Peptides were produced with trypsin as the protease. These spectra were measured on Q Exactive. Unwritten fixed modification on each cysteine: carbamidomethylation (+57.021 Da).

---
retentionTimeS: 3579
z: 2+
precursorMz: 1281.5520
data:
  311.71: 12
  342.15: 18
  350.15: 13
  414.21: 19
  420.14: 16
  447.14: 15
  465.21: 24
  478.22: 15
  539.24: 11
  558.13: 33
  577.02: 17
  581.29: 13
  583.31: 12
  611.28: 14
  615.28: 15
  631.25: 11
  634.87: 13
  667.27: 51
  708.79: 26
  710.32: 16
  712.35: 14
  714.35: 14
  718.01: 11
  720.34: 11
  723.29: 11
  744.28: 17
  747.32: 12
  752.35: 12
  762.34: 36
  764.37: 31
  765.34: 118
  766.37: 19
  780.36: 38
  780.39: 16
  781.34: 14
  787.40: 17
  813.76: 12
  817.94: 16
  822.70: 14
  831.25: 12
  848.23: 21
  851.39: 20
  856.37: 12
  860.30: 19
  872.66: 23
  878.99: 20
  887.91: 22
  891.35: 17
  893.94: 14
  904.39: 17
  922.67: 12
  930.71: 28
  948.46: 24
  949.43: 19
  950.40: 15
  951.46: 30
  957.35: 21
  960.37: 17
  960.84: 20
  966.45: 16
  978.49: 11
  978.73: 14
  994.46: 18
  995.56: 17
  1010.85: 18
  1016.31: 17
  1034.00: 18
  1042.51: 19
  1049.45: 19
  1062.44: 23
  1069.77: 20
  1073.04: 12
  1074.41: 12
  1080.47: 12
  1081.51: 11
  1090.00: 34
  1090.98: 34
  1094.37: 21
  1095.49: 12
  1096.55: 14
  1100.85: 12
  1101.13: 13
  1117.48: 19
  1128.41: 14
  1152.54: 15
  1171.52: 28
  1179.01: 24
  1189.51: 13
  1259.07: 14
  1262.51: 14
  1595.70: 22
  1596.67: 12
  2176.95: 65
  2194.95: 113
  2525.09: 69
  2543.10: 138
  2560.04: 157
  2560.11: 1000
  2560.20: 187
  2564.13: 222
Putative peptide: GFYPSDISVEWESN[Deamidated]GQPEN[Deamidated]NYK
Estimated confidence: 0.40
Runners-up: GFYPSDISVEWESN[Deamidated]GQPENN[Deamidated]YK, probability 0.25
Observed mass: 2561.089 Da
Labelled peaks for the leading candidate: b3-18 (350.15) | b4 (465.21) | y4 (539.24) | b6 (667.27) | y6-18 (747.32) | b7-18 (762.34) | y6 (765.34) | b7 (780.36) | b9-18 (948.46) | y8 (950.40) | b9 (966.45) | y18^2+ (1049.45) | b10 (1095.49) | y13 (1596.67) | y19-18 (2176.95) | y19 (2194.95)